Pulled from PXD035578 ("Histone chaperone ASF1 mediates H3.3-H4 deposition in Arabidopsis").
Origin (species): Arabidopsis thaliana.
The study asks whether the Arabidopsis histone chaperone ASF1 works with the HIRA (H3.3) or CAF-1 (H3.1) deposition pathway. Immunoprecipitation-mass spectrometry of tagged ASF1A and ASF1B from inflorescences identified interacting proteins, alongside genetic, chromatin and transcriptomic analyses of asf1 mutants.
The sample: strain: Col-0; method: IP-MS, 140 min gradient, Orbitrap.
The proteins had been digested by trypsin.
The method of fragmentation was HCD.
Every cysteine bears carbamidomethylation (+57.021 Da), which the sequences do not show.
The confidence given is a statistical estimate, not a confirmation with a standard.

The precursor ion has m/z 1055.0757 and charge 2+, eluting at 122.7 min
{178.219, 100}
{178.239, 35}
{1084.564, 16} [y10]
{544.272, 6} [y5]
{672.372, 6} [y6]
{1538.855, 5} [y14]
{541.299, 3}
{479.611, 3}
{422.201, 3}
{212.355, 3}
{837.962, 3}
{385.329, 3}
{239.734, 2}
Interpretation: ELQSILDLLPVTDKPNEGK (60%)
Precursor neutral mass: 2108.137 Da